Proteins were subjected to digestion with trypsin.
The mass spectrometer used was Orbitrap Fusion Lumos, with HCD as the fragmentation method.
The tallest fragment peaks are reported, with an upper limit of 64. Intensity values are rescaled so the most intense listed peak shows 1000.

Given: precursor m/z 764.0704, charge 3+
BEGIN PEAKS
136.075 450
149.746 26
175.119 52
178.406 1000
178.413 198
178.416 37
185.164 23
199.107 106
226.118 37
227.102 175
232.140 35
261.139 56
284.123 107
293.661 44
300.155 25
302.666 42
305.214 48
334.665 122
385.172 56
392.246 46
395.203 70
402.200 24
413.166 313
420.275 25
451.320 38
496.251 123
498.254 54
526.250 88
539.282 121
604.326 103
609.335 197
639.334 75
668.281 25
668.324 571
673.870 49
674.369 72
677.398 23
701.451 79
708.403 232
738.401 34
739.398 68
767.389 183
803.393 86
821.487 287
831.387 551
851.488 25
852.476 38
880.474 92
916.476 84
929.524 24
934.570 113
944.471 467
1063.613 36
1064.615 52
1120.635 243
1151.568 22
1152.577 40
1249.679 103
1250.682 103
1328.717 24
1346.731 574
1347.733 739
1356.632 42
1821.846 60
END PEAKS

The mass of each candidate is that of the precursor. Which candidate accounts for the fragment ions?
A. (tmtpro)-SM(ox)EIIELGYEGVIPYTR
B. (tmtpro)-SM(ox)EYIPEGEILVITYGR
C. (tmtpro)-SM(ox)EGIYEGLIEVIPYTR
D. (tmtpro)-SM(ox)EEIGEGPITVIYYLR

Pick B, (tmtpro)-SM(ox)EYIPEGEILVITYGR.

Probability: 0.99
Marked peaks: y12 13C = 1347.733, y12 = 1346.731, b3 = 668.324, b4 = 831.387, b5 = 944.471, imm(Y) = 136.075, internal PEGE = 413.166, y7 = 821.487, y10 = 1120.635, y6 = 708.403, y5 = 609.335, b4-CH4SO = 767.389, internal PE = 227.102, y4 = 496.251, b2 = 539.282, y8 = 934.570, internal PEG = 284.123, internal PE-CO = 199.107, b3-CH4SO = 604.326, y11 13C = 1250.682, y11 = 1249.679, b5-CH4SO = 880.474, internal PEGEI = 526.250, a4 = 803.393, a5 = 916.476, internal PEGEIL = 639.334, y12++ 13C = 674.369, y3 = 395.203, y1 = 175.119, y12++ = 673.870, cleaved tag = 305.214, b1 = 392.246, b9 = 1356.632, y9 = 1063.613, y2 = 232.140, internal GEI = 300.155, y12-H2O = 1328.717